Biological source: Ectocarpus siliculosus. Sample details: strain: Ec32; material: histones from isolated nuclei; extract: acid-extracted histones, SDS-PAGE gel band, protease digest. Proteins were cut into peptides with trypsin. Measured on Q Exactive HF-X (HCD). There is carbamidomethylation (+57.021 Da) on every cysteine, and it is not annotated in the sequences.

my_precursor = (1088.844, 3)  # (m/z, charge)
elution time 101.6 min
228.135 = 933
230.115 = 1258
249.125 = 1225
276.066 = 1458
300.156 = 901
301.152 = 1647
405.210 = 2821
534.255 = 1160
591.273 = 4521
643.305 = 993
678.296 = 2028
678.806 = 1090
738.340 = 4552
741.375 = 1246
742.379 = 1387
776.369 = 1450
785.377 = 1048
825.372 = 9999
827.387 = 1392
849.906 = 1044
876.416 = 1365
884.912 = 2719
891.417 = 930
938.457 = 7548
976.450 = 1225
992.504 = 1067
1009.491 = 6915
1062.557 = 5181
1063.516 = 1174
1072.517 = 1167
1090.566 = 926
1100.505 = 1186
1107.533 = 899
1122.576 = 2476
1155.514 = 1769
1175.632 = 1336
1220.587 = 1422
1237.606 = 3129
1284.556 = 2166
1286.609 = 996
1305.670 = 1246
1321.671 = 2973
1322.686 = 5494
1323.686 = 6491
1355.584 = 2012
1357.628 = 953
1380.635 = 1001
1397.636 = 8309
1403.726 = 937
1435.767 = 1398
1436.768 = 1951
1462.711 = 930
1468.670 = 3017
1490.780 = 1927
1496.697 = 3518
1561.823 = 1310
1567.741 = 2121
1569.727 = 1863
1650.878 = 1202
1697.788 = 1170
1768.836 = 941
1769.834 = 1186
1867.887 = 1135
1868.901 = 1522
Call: FTYDEPM[Oxidation]RVEALTQAVCDLALSFGEGGGSK
Match probability: 99%
PTMs: oxidation on M7 | Theoretical neutral mass: 3263.5115 Da | Share of listed intensity explained: 62% | Bond coverage: 18 of 29 | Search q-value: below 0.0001 | Source protein: Proteasome subunit alpha type (Esi_0071_0020, D7G614) | Residues: 101-130 | Species: Ectocarpus siliculosus
Fragment ions:
int. TQ	230.115
b2	249.125
int. CD	276.066
int. VEA	300.156
int. TQA	301.152
y5	405.210
y6	534.255
y7	591.273
b11++	678.296
y8	738.340
b13-H2O++	776.369
y9	825.372
b15++	884.912
y10	938.457
y11	1009.491
y12	1122.576
b9	1155.514
b21++	1220.587
y13	1237.606
b10	1284.556
b11	1355.584
b24-NH3++	1357.628
y14	1397.636
b12	1468.670
y15	1496.697
y16	1567.741
b13	1569.727
b14	1697.788
b15	1768.836
b15 isotope	1769.834
b16	1867.887
b16 isotope	1868.901